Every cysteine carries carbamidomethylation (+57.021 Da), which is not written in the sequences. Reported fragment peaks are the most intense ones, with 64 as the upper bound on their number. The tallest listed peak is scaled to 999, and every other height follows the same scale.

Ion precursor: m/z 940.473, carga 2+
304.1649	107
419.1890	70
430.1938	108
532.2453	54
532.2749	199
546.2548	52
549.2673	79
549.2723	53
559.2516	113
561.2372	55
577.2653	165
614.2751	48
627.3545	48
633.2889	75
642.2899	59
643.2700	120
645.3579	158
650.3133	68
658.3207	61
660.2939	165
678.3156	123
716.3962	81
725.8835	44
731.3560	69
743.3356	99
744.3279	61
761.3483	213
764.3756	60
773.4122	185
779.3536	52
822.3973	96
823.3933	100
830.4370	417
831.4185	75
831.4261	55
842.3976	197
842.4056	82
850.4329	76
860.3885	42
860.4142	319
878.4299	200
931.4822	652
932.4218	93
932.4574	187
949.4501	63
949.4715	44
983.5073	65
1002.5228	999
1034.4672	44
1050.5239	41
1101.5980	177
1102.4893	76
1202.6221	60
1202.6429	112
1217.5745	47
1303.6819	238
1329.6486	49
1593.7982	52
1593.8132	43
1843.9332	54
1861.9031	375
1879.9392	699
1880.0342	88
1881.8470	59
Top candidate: SLNDFTTVATGGAILDER
P(correct): 0.40
Lower-ranked matches: SLNDFTTVATGGALIDER - 0.40; SLNDFTTVATGGALLDER - 0.15
Fragment matches (first sequence):
y2+ 304.1649
y3+ 419.1890
b4+ 430.1938
y4+ 532.2749
a5+ 549.2673
b5-H2O+ 559.2516
b5+ 577.2653
y5-H2O+ 627.3545
y5+ 645.3579
a6+ 650.3133
b6-H2O+ 660.2939
b6+ 678.3156
y6+ 716.3962
y14++ 725.8835
b7-H2O+ 761.3483
y7+ 773.4122
b7+ 779.3536
y8+ 830.4370
y16-H2O++ 831.4185
a8+ 850.4329
b8-H2O+ 860.4142
b8+ 878.4299
y9+ 931.4822
b9-NH3+ 932.4218
b9+ 949.4715
y10+ 1002.5228
b10+ 1050.5239
y11+ 1101.5980
y12+ 1202.6429
b13-H2O+ 1217.5745
y13+ 1303.6819
p+ 1879.9392

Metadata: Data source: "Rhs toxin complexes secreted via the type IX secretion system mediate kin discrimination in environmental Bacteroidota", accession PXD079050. The sample was prepared from Chryseobacterium nematophagum. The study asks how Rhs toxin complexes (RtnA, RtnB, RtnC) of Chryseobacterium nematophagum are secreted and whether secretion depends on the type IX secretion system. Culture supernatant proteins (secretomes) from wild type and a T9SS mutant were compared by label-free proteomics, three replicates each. Recorded for this sample: material: culture supernatant (secreted proteins); genotype: wild type; time: overnight culture; extract: TCA precipitation. Digested with trypsin. Instrument = timsTOF HT.